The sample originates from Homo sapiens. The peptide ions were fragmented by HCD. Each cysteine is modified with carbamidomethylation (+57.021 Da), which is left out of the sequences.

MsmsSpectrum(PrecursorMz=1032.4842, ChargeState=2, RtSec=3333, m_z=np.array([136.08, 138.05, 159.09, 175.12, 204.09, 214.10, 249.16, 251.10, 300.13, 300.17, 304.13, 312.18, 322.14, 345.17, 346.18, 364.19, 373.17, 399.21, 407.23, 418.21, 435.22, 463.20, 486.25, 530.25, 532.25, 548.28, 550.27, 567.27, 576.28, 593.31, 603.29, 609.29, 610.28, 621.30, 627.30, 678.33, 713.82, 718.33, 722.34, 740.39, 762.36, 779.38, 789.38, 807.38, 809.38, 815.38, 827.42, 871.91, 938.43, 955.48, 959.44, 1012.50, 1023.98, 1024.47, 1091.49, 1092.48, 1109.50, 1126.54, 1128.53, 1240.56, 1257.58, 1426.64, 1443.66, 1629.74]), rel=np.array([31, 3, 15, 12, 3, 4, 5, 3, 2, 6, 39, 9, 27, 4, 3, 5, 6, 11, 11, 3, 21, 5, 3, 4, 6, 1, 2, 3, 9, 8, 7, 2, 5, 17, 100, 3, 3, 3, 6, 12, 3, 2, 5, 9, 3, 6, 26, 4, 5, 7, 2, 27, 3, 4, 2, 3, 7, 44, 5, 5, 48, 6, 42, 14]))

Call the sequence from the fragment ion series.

For precursor m/z 1032.4842 and charge 2+: neutral mass 2062.954 Da.

Reading the y ions from the C-terminus, with water plus a proton (19.018) as the start:
y1 175.12: +156.10 = R
y2 312.18: +137.06 = H
y3 399.21: +87.03 = S
y4 530.25: +131.04 = M
y5 627.30: +97.05 = P
y6 740.39: +113.09 = L/I
y7 827.42: +87.03 = S
y8 955.48: +128.06 = Q
y9 1012.50: +57.02 = G
y10 1126.54: +114.04 = N
y11 1257.58: +131.04 = M
y12 1443.66: +186.08 = W
y13 1629.74: +186.08 = W
From the last y ion up to MH+: 434.22 = residues not identified by this step

b ladder, read from the N-terminal end, beginning with a proton (1.007):
b? 322.14: +321.13 = residues not identified by this step
b? 435.22: +113.08 = L/I
b? 621.30: +186.08 = W
b? 807.38: +186.08 = W

From these steps alone: [321.13 Da]LWWMNGQSLPMSHR. L = Leu or Ile.

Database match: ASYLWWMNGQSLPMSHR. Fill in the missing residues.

ASY accounts for the 321.13 gap (calc. 321.132).
Total: 2062.951 Da calculated, 2062.954 Da from the precursor.

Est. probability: 0.99
Fragment matches:
* 627.30 = y5
* 1257.58 = y11
* 1126.54 = y10
* 1443.66 = y12
* 304.13 = b3-H2O
* 136.08 = imm Y
* 322.14 = b3
* 1012.50 = y9
* 827.42 = y7
* 435.22 = b4
* 621.30 = b5
* 159.09 = imm W
* 1629.74 = y13
* 175.12 = y1
* 740.39 = y6
* 399.21 = y3
* 407.23 = a4
* 807.38 = b6
* 312.18 = y2
* 593.31 = a5
* 955.48 = y8
* 603.29 = b5-H2O
* 1426.64 = y12-NH3
* 815.38 = y13²⁺
* 373.17 = internal WW
* 300.17 = internal LW
* 722.34 = y12²⁺
* 1240.56 = y11-NH3
* 789.38 = b6-H2O
* 610.28 = y5-NH3
* 364.19 = internal SYL
* 530.25 = y4
* 871.91 = y14²⁺
* 486.25 = internal LWW
* 713.82 = y12-NH3²⁺
* 251.10 = internal SY
* 346.18 = internal SYL-H2O
* 550.27 = internal SYLW
* 609.29 = y5-H2O